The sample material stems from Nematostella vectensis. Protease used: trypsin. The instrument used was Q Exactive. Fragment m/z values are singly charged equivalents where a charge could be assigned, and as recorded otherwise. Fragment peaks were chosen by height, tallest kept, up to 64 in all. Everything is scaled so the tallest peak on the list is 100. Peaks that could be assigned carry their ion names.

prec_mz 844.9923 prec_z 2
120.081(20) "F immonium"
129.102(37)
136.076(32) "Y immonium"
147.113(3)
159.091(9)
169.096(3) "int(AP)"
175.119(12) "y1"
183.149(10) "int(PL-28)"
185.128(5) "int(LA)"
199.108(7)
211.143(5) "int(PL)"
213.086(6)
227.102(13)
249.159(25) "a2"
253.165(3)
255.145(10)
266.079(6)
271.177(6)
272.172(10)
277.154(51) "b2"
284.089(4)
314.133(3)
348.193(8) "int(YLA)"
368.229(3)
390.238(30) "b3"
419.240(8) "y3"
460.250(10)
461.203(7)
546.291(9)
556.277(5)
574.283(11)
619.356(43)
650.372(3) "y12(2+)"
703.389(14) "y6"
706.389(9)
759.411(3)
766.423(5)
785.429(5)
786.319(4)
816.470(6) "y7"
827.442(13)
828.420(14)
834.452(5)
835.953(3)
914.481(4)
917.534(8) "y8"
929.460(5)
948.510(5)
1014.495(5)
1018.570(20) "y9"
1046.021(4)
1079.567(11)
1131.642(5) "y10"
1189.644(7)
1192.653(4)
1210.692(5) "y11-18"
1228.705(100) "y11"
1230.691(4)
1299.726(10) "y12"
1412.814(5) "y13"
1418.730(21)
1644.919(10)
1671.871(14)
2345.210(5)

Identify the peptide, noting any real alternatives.
LYLAPLTTIGNLPFR
Reliability: 0.90
Next best: LYLAPLTTIGNLFPR (0.10)
Two adjacent residues could be the other way round.

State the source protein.
tRNA-dihydrouridine(47) synthase [NAD(P)(+)] (NEMVEDRAFT_v1g229208, A7S213), residues 220 to 234.

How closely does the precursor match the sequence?
We calculate m/z 844.9903, so the error is +2.3 ppm.